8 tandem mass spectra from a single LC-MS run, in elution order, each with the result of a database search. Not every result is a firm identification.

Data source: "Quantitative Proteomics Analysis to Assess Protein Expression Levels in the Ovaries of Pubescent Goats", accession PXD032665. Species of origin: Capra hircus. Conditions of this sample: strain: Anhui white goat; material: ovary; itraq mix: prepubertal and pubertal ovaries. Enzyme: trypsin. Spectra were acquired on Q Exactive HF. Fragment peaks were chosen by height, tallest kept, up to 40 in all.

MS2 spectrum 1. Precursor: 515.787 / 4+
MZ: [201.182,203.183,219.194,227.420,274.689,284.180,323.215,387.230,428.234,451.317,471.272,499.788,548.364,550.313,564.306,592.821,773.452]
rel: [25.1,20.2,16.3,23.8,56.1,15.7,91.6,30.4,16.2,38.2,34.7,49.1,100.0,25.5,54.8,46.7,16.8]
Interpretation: (+304.21)-RAPGSPAGEGSGSPPK(+304.21) [high, 99%]
Annotated peaks:
| m/z | ion |
|---|---|
| 451.32 | y1+ |
| 548.36 | y2+ |
| 274.69 | y2++ |
| 323.22 | y3++ |
| 773.45 | b5+ |
| 387.23 | b5++ |
| 471.27 | b7++ |
| 499.79 | b8++ |
| 564.31 | b9++ |
| 592.82 | b10++ |

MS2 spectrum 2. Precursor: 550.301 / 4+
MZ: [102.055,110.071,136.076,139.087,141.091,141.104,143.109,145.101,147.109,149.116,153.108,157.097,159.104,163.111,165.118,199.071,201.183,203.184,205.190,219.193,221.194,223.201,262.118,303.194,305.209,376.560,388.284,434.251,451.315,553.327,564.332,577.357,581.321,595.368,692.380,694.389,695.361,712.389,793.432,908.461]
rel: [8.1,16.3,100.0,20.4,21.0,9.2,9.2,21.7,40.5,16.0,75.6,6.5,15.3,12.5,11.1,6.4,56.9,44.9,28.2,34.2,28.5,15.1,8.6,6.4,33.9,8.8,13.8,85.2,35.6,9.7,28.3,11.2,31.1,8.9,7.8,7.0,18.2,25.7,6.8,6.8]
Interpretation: unidentified

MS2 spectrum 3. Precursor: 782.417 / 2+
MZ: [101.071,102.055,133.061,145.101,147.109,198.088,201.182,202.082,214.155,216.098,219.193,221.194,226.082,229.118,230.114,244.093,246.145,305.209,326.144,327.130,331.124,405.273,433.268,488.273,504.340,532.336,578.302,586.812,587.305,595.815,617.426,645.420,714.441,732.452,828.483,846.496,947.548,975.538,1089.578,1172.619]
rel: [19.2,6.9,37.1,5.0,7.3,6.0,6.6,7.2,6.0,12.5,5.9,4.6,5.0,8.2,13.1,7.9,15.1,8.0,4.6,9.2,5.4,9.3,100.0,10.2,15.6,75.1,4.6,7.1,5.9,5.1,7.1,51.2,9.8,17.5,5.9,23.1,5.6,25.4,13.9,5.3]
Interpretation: (+304.21)-QVLSNENTQLN [high, 99%]
Annotated peaks:
| m/z | ion |
|---|---|
| 133.06 | y1+ |
| 246.15 | y2+ |
| 433.27 | b1+ |
| 532.34 | b2+ |
| 645.42 | b3+ |
| 732.45 | b4+ |
| 846.50 | b5+ |
| 975.54 | b6+ |
| 1089.58 | b7+ |
| 229.12 | y2-NH3+ |
| 714.44 | b4-H2O+ |
| 828.48 | b5-H2O+ |
| 1172.62 | b8-H2O+ |
| 405.27 | a1+ |
| 504.34 | a2+ |
| 617.43 | a3+ |
| 198.09 | int NT-H2O |
| 202.08 | int SN |
| 216.10 | int NT |
| 226.08 | int NE-H2O |
| 230.11 | int TQ |
| 244.09 | int NE |
| 331.12 | int SNE |
| 101.07 | immonium Q |
| 102.06 | immonium E |
| 305.21 | whole tag |

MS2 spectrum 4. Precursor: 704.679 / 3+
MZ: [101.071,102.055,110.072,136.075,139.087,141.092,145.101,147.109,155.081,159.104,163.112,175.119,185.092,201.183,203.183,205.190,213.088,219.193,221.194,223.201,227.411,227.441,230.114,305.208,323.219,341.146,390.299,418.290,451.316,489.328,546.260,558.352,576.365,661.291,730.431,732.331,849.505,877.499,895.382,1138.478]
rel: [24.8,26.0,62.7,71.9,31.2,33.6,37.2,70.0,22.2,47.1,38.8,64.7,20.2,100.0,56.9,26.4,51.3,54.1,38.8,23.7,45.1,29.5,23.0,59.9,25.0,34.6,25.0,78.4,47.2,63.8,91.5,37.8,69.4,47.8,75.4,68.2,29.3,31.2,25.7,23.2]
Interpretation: (+304.21)-LASPGFPDQYAN(+0.98)NQER [high, 98%]
Annotated peaks:
| m/z | ion |
|---|---|
| 175.12 | y1+ |
| 546.26 | y4+ |
| 661.29 | y5+ |
| 732.33 | y6+ |
| 895.38 | y7+ |
| 1138.48 | y9+ |
| 418.29 | b1+ |
| 489.33 | b2+ |
| 576.37 | b3+ |
| 730.43 | b5+ |
| 877.50 | b6+ |
| 558.35 | b3-H2O+ |
| 390.30 | a1+ |
| 849.51 | a6+ |
| 155.08 | int PG |
| 185.09 | int SP |
| 213.09 | int PD |
| 341.15 | int PDQ |
| 101.07 | immonium Q |
| 102.06 | immonium E |
| 136.08 | immonium Y |
| 305.21 | whole tag |

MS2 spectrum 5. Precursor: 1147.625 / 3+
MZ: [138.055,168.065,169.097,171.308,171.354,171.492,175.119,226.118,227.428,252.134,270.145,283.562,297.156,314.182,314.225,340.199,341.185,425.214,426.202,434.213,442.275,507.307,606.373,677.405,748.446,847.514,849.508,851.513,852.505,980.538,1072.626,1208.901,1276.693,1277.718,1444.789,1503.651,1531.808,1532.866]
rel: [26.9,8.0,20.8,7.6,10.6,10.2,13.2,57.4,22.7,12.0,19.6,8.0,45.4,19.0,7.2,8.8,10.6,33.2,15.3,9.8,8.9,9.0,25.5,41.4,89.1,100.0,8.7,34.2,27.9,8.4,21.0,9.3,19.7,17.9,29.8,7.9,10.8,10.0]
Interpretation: (+304.21)-TTVAAVPQPQAQPATAASPAPAQEPAIQAPVR isolated at M+2 [fairly high, 85%]
Annotated peaks:
| m/z | ion |
|---|---|
| 175.12 | y1+ |
| 442.28 | y4+ |
| 851.51 | y8+ |
| 980.54 | y9+ |
| 1276.69 | y12+ |
| 1444.79 | y14+ |
| 1531.81 | y15+ |
| 507.31 | b2+ |
| 606.37 | b3+ |
| 677.41 | b4+ |
| 748.45 | b5+ |
| 847.51 | b6+ |
| 1072.63 | b8+ |
| 169.10 | int PA |
| 226.12 | int PQ |
| 252.13 | int PAT-H2O |
| 270.15 | int PAT |
| 297.16 | int PQA |
| 425.21 | int QPQA |

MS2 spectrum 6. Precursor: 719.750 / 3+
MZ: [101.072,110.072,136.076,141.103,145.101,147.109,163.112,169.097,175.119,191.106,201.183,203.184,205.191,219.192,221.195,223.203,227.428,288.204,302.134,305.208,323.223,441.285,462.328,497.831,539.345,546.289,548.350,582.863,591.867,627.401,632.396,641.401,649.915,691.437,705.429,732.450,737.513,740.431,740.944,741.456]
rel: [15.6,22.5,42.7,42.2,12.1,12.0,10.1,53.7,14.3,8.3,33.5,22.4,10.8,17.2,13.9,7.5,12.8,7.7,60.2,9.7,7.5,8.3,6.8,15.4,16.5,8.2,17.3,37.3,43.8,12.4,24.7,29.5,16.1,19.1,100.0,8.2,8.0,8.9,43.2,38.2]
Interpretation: (+304.21)-K(+304.21)GSITSVQAIYVPAD [high, 99%]
Annotated peaks:
| m/z | ion |
|---|---|
| 302.13 | y3+ |
| 737.51 | b1+ |
| 441.29 | b3++ |
| 497.83 | b4++ |
| 548.35 | b5++ |
| 591.87 | b6++ |
| 641.40 | b7++ |
| 705.43 | b8++ |
| 740.94 | b9++ |
| 539.35 | b5-H2O++ |
| 582.86 | b6-H2O++ |
| 632.40 | b7-H2O++ |
| 141.10 | int PA-CO |
| 169.10 | int PA |
| 101.07 | immonium Q |
| 136.08 | immonium Y |

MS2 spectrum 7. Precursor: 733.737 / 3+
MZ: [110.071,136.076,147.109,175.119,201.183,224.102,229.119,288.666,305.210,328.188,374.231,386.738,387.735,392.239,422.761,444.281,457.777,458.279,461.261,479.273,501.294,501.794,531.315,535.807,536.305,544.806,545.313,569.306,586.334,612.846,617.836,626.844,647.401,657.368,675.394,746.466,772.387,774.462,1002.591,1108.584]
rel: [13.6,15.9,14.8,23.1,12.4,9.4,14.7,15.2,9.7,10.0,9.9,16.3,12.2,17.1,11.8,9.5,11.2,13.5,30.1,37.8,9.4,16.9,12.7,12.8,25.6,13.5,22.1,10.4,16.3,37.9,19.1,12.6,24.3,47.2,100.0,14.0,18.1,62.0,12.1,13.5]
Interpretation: (+304.21)-SSPVVIDAST(-18.01)AIDAPSNLR [low, 45%]; alternatively (+304.21)-SSPVVIDAS(-18.01)TAIDAPSNLR [very low, 30%]; alternatively (+304.21)-SSPVVID(-18.01)ASTAIDAPSNLR [very low, 5%]
Annotated peaks, assuming the first:
| m/z | ion |
|---|---|
| 175.12 | y1+ |
| 586.33 | y5+ |
| 657.37 | y6+ |
| 772.39 | y7+ |
| 392.24 | b1+ |
| 479.27 | b2+ |
| 675.39 | b4+ |
| 774.46 | b5+ |
| 1002.59 | b7+ |
| 569.31 | y5-NH3+ |
| 1108.58 | y11-H2O+ |
| 461.26 | b2-H2O+ |
| 647.40 | a4+ |
| 746.47 | a5+ |
| 229.12 | int ID |
| 305.21 | whole tag |

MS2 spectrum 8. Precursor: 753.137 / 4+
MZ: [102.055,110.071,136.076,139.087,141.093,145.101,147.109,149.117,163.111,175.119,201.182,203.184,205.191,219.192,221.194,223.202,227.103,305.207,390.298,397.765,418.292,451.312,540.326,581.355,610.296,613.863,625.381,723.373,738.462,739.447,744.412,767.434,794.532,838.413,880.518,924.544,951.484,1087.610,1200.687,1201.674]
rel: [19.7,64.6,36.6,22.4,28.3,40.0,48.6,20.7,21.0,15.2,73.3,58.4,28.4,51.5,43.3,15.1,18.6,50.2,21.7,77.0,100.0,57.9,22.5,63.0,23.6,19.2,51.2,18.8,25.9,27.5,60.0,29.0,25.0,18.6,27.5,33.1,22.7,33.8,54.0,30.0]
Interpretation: (+304.21)-K(+304.21)PGM(+57.02)FFNPEESELDLTYGNR [low, 40%]
Annotated peaks:
| m/z | ion |
|---|---|
| 175.12 | y1+ |
| 610.30 | y5+ |
| 723.37 | y6+ |
| 838.41 | y7+ |
| 951.48 | y8+ |
| 540.33 | b4++ |
| 613.86 | b5++ |
| 744.41 | b7++ |
| 102.06 | immonium E |
| 136.08 | immonium Y |